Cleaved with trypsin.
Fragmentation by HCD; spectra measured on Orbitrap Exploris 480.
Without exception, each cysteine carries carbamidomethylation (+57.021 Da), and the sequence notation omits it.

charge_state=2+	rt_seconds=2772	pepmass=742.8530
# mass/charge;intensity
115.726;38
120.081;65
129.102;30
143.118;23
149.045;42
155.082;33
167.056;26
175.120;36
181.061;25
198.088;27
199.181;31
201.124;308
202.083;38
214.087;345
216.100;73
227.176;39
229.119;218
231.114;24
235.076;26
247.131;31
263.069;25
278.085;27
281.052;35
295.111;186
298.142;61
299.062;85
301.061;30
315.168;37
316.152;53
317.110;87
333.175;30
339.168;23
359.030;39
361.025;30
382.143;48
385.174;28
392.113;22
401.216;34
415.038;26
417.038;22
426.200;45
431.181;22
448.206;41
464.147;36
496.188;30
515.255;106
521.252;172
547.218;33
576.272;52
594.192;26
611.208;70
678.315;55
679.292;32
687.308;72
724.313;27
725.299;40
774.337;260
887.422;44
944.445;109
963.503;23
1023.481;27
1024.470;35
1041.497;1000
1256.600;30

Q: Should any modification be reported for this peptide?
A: None to report.

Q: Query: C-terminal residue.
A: Arginine, symbol R.

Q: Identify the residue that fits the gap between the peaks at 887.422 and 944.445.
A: The observed gap, 57.023, agrees with the residue mass of glycine (G), 57.021.

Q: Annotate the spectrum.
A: [(155.082, "internal PG"), (175.120, "y1"), (198.088, "internal SQ-H2O"), (201.124, "a2"), (216.100, "internal SQ"), (229.119, "b2"), (298.142, "b3-H2O"), (315.168, "internal GISG"), (316.152, "b3"), (401.216, "y3"), (426.200, "b4-H2O"), (515.255, "y4"), (521.252, "y10(2+)"), (576.272, "y11-H2O(2+)"), (687.308, "y6"), (774.337, "y7"), (887.422, "y8"), (944.445, "y9"), (1023.481, "y10-H2O"), (1024.470, "y10-NH3"), (1041.497, "y10"), (1256.600, "y12")]

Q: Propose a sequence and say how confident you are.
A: DLSQPGISGDNPER
Estimated probability: 0.99

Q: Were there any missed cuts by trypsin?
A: No.

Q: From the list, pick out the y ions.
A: y1, y3, y4, y6, y7, y8, y9, y10 and y12.

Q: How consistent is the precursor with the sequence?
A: Error in ppm: +0.8 (calculated m/z 742.8524).